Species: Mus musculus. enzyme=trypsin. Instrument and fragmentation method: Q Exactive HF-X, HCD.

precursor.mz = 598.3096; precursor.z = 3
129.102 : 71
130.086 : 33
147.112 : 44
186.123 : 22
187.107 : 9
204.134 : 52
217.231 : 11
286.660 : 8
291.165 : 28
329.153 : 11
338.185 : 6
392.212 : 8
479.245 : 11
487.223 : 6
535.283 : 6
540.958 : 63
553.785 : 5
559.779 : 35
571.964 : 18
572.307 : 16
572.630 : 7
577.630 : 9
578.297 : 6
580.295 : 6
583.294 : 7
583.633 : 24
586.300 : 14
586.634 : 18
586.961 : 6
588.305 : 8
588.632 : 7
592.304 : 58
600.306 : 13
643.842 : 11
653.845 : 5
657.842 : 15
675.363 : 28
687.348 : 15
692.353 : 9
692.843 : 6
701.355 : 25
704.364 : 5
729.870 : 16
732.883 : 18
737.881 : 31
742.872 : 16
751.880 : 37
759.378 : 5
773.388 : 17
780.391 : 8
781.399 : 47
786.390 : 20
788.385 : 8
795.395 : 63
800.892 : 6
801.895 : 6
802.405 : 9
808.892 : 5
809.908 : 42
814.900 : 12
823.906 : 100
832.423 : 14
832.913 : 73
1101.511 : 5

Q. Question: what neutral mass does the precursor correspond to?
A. 1791.907 Da, obtained as 3 × (m/z − 1.00728).

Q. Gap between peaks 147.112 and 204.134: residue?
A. Difference 57.022, in line with glycine (G) (residue mass 57.021).

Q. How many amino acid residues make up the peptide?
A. The peptide has 18 residues.

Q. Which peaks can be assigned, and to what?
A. 147.112 y1, 204.134 y2, 291.165 y3, 392.212 y4, 479.245 y5, 675.363 y7, 338.185 y7^2+, 553.785 y11^2+, 653.845 y13^2+, 704.364 y14^2+, 732.883 y15^2+, 540.958 y16^3+, 329.153 b3, 487.223 b5, 600.306 b6, 788.385 b8, 559.779 b11^2+, 657.842 b13^2+, 701.355 b14^2+, 751.880 b15^2+, 795.395 b16^2+, 823.906 b17^2+, 129.102 y1-18, 130.086 y1-17, 186.123 y2-18, 187.107 y2-17, 588.305 y12-18^2+, 1101.511 b11-17, 692.353 b14-18^2+, 692.843 b14-17^2+, 742.872 b15-18^2+, 786.390 b16-18^2+, 814.900 b17-18^2+, 592.304 prec-18^3+

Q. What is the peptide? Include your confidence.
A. GDRGTISTSSRPVSTSGK
How sure: secure, 99%